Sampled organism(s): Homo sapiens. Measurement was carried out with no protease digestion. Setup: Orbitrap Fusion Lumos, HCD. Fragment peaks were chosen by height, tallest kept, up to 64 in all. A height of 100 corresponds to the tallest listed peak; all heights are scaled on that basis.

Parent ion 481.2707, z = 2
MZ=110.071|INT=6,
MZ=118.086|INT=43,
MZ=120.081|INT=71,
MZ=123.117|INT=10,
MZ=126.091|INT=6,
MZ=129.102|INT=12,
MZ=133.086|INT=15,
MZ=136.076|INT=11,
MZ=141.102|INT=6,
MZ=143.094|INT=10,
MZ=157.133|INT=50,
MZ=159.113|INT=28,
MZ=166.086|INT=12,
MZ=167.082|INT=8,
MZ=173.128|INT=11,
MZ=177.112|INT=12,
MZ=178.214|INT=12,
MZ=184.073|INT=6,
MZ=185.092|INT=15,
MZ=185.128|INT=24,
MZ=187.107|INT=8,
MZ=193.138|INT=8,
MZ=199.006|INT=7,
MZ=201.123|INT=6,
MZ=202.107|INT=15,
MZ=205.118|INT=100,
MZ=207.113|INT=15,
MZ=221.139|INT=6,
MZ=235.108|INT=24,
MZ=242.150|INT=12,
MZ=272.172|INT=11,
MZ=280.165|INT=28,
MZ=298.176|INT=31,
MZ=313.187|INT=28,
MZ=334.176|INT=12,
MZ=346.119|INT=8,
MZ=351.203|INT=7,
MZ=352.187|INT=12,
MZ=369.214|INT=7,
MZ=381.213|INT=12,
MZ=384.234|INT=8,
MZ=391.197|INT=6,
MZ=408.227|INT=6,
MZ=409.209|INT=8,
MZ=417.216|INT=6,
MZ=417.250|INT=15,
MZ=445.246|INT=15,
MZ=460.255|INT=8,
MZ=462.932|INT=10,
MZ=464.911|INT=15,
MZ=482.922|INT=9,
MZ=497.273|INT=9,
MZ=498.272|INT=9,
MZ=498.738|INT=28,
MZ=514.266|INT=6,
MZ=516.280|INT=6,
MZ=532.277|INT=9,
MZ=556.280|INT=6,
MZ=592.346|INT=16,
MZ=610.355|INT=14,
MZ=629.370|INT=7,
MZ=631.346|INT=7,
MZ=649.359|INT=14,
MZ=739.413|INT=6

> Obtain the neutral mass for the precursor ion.
Subtract 1.00728 from the m/z and multiply the result by 2: 960.527 Da.

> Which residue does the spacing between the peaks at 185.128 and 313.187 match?
Gap: 128.059 | Match: glutamine (Q) | Residue mass: 128.059

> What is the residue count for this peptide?
Its length is 9 residues.

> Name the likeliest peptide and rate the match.
ALQPSIFSV (99%)

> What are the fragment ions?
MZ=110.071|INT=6 n/a,
MZ=118.086|INT=43 y1,
MZ=120.081|INT=71 imm. F,
MZ=123.117|INT=10 n/a,
MZ=126.091|INT=6 n/a,
MZ=129.102|INT=12 n/a,
MZ=133.086|INT=15 n/a,
MZ=136.076|INT=11 n/a,
MZ=141.102|INT=6 n/a,
MZ=143.094|INT=10 n/a,
MZ=157.133|INT=50 a2,
MZ=159.113|INT=28 n/a,
MZ=166.086|INT=12 n/a,
MZ=167.082|INT=8 internal-PS-H2O,
MZ=173.128|INT=11 internal-SI-CO,
MZ=177.112|INT=12 n/a,
MZ=178.214|INT=12 n/a,
MZ=184.073|INT=6 n/a,
MZ=185.092|INT=15 internal-PS,
MZ=185.128|INT=24 b2,
MZ=187.107|INT=8 y2-H2O,
MZ=193.138|INT=8 n/a,
MZ=199.006|INT=7 n/a,
MZ=201.123|INT=6 internal-SI,
MZ=202.107|INT=15 n/a,
MZ=205.118|INT=100 y2,
MZ=207.113|INT=15 internal-FS-CO,
MZ=221.139|INT=6 n/a,
MZ=235.108|INT=24 internal-FS,
MZ=242.150|INT=12 internal-LQ,
MZ=272.172|INT=11 n/a,
MZ=280.165|INT=28 internal-PSI-H2O,
MZ=298.176|INT=31 internal-PSI,
MZ=313.187|INT=28 b3,
MZ=334.176|INT=12 y3-H2O,
MZ=346.119|INT=8 n/a,
MZ=351.203|INT=7 n/a,
MZ=352.187|INT=12 y3,
MZ=369.214|INT=7 n/a,
MZ=381.213|INT=12 n/a,
MZ=384.234|INT=8 n/a,
MZ=391.197|INT=6 n/a,
MZ=408.227|INT=6 n/a,
MZ=409.209|INT=8 n/a,
MZ=417.216|INT=6 n/a,
MZ=417.250|INT=15 n/a,
MZ=445.246|INT=15 internal-PSIF,
MZ=460.255|INT=8 n/a,
MZ=462.932|INT=10 n/a,
MZ=464.911|INT=15 n/a,
MZ=482.922|INT=9 n/a,
MZ=497.273|INT=9 b5,
MZ=498.272|INT=9 n/a,
MZ=498.738|INT=28 n/a,
MZ=514.266|INT=6 n/a,
MZ=516.280|INT=6 n/a,
MZ=532.277|INT=9 internal-PSIFS,
MZ=556.280|INT=6 n/a,
MZ=592.346|INT=16 b6-H2O,
MZ=610.355|INT=14 b6,
MZ=629.370|INT=7 n/a,
MZ=631.346|INT=7 y6-H2O,
MZ=649.359|INT=14 y6,
MZ=739.413|INT=6 b7-H2O

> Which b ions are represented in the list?
b2, b3, b5 and b6.

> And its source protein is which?
Organic solute transporter subunit alpha (SLC51A, Q86UW1), residues 267 to 275.